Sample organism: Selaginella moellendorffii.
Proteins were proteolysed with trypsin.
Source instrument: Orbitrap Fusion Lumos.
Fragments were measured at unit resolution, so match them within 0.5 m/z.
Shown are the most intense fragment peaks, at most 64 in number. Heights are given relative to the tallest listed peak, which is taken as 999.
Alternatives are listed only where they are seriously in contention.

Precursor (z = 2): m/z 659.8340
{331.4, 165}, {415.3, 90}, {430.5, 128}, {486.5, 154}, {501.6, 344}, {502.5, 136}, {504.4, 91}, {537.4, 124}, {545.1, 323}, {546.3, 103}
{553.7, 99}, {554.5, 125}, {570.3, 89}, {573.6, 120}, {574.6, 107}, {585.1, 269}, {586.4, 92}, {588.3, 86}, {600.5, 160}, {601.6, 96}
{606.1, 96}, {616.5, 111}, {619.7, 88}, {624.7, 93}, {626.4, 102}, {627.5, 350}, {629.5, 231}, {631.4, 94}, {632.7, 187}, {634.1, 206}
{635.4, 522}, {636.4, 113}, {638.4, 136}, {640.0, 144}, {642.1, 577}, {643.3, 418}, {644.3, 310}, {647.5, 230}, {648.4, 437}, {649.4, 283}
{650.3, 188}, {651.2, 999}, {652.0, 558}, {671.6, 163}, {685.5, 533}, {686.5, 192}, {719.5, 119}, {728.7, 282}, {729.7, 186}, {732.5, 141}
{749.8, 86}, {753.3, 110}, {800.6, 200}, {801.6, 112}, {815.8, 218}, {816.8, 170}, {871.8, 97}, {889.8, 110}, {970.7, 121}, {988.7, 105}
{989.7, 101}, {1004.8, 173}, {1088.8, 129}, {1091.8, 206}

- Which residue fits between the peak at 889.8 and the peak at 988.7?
  Here the gap is 98.9, a match for valine (V) with its residue mass of 99.1.

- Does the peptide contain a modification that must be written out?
  Modifications to report: none.

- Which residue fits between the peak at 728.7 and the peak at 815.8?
  Between the peaks lies a gap of 87.1, matching serine (S), for which the residue mass is 87.0.

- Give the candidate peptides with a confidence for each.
  ETSDASGAVAVGVR (confidence 0.99)

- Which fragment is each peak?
  parent-18^2: 651.2
b7: 648.4
y5: 501.6
y12^2: 545.1
y8: 728.7
y9: 815.8
b9-18: 800.6
y3: 331.4
y7: 671.6
y6: 600.5
b5-18: 486.5
y5 M+1: 502.5
y12: 1088.8
y4: 430.5
b11-18: 970.7
b8: 719.5
b9-18 M+1: 801.6
b10: 889.8
b11: 988.7
b5: 504.4
b4-18: 415.3

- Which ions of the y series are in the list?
  y3, y4, y5, y6, y7, y8, y9 and y12.

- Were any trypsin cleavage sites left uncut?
  Missed sites: 0.